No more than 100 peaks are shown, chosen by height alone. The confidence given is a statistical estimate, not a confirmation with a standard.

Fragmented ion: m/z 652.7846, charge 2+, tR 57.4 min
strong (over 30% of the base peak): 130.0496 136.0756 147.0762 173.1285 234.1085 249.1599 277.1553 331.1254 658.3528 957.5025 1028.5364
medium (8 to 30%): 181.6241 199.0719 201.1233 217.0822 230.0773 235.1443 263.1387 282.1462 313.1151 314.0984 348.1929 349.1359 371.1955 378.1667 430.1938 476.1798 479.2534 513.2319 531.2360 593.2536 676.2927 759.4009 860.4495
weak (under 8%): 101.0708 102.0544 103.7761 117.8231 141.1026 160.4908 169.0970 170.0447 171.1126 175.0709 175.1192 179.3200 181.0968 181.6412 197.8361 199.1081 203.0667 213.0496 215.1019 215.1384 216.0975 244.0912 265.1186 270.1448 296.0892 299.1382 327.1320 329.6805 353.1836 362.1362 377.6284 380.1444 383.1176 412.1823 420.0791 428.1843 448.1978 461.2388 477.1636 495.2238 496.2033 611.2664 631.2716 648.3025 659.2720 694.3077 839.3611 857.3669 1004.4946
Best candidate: SLNDTYYVDSQ
Confidence in the match: near certain
Competing matches: nothing close
Elemental formula: C56H81N13O23
Intensity explained: 40%
Backbone bonds with an ion: 8 of 10
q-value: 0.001
Termini: one end was not made by the enzyme
Stretches of unproven order: S1-L2, N3-D4
Ions assigned:
mz,ion
147.0762,y_1
234.1085,y_2
349.1359,y_3
611.2664,y_5
201.1233,b_2
430.1938,b_4
531.2360,b_5
694.3077,b_6
857.3669,b_7
130.0496,y_1-17
216.0975,y_2-18
217.0822,y_2-17
331.1254,y_3-18
593.2536,y_5-18
412.1823,b_4-18
513.2319,b_5-18
676.2927,b_6-18
839.3611,b_7-18
173.1285,a_2
362.1362,internal DTY-18
378.1667,internal YVD
380.1444,internal DTY
428.1843,internal TYY
101.0708,immonium Q
136.0756,immonium Y

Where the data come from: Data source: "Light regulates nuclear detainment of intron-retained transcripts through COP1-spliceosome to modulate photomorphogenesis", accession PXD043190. The biological source of the sample is Arabidopsis thaliana. Conditions of this sample: genotype: DCS1 overexpression (YFP tag); treatment: immunoprecipitation bait DCS1 (YFP tag). Proteolysis: trypsin. Run on Orbitrap Fusion, fragmented with HCD.